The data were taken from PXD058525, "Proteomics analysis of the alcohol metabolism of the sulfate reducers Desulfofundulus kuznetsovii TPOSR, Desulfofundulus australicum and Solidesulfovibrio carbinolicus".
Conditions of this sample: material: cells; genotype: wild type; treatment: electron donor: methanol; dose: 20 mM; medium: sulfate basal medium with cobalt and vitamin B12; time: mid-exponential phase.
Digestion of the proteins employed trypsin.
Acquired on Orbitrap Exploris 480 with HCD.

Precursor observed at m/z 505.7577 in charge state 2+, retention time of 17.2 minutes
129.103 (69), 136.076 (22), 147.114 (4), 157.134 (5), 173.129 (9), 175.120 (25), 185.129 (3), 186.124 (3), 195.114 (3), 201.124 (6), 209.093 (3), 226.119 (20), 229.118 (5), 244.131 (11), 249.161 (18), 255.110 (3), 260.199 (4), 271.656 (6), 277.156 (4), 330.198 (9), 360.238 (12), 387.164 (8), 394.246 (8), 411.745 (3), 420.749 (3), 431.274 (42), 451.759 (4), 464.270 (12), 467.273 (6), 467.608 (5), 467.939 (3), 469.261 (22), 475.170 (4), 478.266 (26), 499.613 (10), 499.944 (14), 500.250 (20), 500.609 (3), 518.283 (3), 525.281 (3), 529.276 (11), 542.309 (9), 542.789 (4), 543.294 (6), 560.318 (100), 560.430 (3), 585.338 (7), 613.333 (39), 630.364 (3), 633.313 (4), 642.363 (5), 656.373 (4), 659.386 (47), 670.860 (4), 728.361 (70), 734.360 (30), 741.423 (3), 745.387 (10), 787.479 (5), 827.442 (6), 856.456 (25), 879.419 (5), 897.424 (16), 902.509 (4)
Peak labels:
m/z 129.103: y1-18
m/z 136.076: imm. Y
m/z 147.114: y1
m/z 249.161: a2
m/z 260.199: y2
m/z 277.156: b2
m/z 518.283: y4
m/z 633.313: y5
m/z 734.360: y6
m/z 879.419: y7-18
m/z 897.424: y7
Top candidate: IYTDEELK
Probability correct: 90%
PTMs: none
Formula: C45H71N9O17
Monoisotopic mass: 1009.4968 Da
From protein: Dissimilatory sulfite reductase alpha subunit (SAMN02745219_00872, A0A1M6D9M2)
Observed mass: 1009.501 Da
Stretches of unproven order: none